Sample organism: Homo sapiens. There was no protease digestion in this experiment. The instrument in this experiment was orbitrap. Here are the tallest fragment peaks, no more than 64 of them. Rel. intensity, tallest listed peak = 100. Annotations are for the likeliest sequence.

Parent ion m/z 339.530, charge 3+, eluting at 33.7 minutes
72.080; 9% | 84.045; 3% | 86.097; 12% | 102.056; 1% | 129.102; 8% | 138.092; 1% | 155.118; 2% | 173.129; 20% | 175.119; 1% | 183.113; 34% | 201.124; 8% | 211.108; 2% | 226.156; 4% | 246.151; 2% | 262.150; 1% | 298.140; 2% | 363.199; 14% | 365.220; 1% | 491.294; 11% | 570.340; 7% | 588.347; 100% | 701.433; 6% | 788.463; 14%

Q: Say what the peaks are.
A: y1 175.119, y2 262.150, y3 363.199, y4 491.294, y4 2+ 246.151, y5 588.347, y6 701.433, y7 788.463, y5-H2O 570.340, b2-H2O 211.108, b3-H2O 298.140, a1 102.056, a2 201.124, internal PK 226.156, V immonium 72.080, E-H2O immonium 84.045, L/I immonium 86.097

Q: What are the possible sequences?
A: EVSLPKTSR
Chance of being right: 99%

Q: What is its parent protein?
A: Ectopic P granules protein 5 homolog (EPG5, Q9HCE0), residues 36 to 44.

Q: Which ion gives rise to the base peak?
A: The annotation at m/z 588.347 is y5, which stands for the last 5 residues (PKTSR), charge 1+.

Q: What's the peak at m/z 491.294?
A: Identity of m/z 491.294: y4 - the last 4 residues (KTSR), charge 1+.

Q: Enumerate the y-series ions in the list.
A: y1, y2, y3, y4, y5, y6 and y7.